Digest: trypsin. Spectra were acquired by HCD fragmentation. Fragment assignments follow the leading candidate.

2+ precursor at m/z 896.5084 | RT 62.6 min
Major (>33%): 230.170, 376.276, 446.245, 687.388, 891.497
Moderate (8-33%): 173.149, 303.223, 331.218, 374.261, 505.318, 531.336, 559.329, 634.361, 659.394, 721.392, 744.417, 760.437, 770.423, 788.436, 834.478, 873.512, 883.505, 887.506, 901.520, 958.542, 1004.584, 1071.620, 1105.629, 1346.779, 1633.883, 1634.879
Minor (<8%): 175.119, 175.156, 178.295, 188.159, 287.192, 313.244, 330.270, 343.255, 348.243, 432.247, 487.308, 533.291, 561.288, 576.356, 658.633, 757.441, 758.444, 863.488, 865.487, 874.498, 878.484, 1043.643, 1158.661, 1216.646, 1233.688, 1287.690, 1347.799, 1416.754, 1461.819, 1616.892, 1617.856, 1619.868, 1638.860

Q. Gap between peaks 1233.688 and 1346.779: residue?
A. Peak-to-peak difference 113.091; matches leucine or isoleucine (L/I), residue mass 113.084.

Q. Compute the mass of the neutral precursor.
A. The neutral mass is 1791.002 Da, from (m/z − 1.00728) × 2.

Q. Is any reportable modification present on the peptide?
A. Yes, namely a TMT 6/10/11-plex tag on the N-terminus and a TMT 6/10/11-plex tag on K12.

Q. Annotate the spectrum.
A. y1 at 376.276, y2 at 505.318, y3 at 634.361, y4 at 721.392, y5 at 834.478, y6 at 891.497, y7 at 1004.584, y8 at 1105.629, y9 at 1233.688, y10 at 1346.779, b1 at 331.218, b2 at 446.245, b3 at 559.329, b4 at 687.388, b5 at 788.436, b6 at 901.520, b7 at 958.542, b8 at 1071.620, b9 at 1158.661, b10 at 1287.690, b11 at 1416.754, y2-H2O at 487.308, b5-H2O at 770.423, b6-H2O at 883.505, a1 at 303.223, a3 at 531.336, a4 at 659.394, a5 at 760.437, precursor-H2O++ at 887.506, tag ion at 230.170

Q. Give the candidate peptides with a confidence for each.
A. [TMT6plex]-TDLQTLGLSEEK[TMT6plex]
Posterior probability: 0.99